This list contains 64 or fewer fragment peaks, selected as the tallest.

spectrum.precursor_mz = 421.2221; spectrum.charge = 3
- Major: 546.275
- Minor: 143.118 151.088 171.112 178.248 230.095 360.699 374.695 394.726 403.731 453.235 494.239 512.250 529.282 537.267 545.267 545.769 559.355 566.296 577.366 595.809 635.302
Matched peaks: 453.235 (y7 2+) | 546.275 (y8 2+ +W) | 595.809 (y9 2+ +V) | 171.112 (b2 +AV) | 529.282 (b9 2+) | 537.267 (y8-H2O 2+) | 143.118 (a2)
What it could be: {"AVWDRMKVAW": "strong, 90%"}
Molecular formula: C59H88N16O13S
Explained intensity: 78%
Protein match: Holocytochrome c-type synthase (HCCS, P53701)
Protein positions: 254-263
Organism: Homo sapiens
Observed mass: 1260.644 Da
Residues the ladder does not order: D4-A9

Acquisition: Sample: Homo sapiens. Recorded for this sample: material: CD34-enriched hematopoietic progenitor cells from mobilized blood; clinical group: benign (no hematological malignancy); extract: HLA class I peptides (W6/32 immunoaffinity); method: nano-LC-MS/MS, Orbitrap Fusion Lumos, CID, positive. Digestion protocol: none (no protease). Fragmentation mode: CID.